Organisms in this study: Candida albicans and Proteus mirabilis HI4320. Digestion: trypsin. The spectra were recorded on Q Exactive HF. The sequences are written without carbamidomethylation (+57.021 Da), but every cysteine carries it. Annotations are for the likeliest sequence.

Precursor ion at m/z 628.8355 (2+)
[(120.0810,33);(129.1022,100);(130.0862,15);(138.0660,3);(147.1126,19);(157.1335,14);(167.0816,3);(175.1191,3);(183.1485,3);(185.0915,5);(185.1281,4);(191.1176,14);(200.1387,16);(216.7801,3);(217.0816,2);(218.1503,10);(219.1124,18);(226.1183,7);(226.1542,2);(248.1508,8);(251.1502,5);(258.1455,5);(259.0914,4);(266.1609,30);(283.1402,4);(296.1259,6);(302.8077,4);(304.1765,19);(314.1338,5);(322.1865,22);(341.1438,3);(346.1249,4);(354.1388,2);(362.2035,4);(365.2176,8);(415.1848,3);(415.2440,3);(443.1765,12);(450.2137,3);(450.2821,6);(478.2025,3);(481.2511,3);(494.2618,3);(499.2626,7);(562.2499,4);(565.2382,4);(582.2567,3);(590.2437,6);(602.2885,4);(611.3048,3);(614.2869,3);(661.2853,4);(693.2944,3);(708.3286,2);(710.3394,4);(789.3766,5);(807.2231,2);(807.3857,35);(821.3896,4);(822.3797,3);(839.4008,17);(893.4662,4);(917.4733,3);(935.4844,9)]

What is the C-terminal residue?
It is lysine (K).

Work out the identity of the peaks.
F immonium at 120.0810, y1-H2O at 129.1022, y1-NH3 at 130.0862, y1 at 147.1126, a2 at 157.1335, b2 at 185.1281, y2-H2O at 200.1387, y2 at 218.1503, internal-PSE-H2O at 296.1259, b3-H2O at 304.1765, internal-PSE at 314.1338, b3 at 322.1865, internal-SEE at 346.1249, y3 at 365.2176, internal-PSEE at 443.1765, b4 at 450.2821, y4 at 494.2618, internal-PSEEF at 590.2437, internal-PSEEFA at 661.2853, y6 at 710.3394, y7-H2O at 789.3766, y7 at 807.3857, y8-H2O at 917.4733, y8 at 935.4844

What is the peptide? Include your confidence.
AIHKPSEEFAK (99%)

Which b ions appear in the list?
b2, b3 and b4.

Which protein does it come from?
Glutamate--cysteine ligase (gshA, B4EUV9, Proteus mirabilis), residues 266 to 276.

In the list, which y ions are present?
y1, y2, y3, y4, y6, y7 and y8.

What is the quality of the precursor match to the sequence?
With a calculated m/z of 628.8353, the error comes to +0.3 ppm.